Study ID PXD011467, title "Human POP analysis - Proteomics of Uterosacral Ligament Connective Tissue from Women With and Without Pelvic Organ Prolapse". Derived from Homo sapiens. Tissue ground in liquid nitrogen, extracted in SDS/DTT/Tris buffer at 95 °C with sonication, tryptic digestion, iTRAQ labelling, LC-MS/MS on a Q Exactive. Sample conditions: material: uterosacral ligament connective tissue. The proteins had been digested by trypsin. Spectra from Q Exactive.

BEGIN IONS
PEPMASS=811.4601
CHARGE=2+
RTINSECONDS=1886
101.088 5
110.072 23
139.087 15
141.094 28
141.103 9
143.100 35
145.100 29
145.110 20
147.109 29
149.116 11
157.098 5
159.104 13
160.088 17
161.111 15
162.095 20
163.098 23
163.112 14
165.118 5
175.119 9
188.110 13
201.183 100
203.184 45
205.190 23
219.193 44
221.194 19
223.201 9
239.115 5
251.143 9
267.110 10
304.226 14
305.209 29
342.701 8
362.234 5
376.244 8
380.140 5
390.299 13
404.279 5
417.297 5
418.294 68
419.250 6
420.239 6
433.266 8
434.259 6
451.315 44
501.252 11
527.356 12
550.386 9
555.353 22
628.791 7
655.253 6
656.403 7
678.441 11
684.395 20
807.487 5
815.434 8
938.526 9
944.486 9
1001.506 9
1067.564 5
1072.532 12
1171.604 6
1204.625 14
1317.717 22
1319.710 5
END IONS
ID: (itraq8)-LHEMEGAVK(itraq8)
Match probability: 99%
Formula: C57[13C]14H120N18[15N]2O20S | Theoretical neutral mass: 1620.9119 Da | Bonds covered: 8 of 8 | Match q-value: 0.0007 | Organism: Homo sapiens | Stretches of unproven order: none
Fragment assignments: 110.072 = Imm-H | 305.209 = tag ion | 390.299 = a1 | 418.294 = b1 | 451.315 = y1 | 501.252 = b6^2 | 527.356 = a2 | 550.386 = y2 | 555.353 = b2 | 656.403 = a3 | 678.441 = y4 | 684.395 = b3 | 807.487 = y5 | 815.434 = b4 | 938.526 = y6 | 944.486 = b5 | 1001.506 = b6 | 1067.564 = y7 | 1072.532 = b7 | 1171.604 = b8 | 1204.625 = y8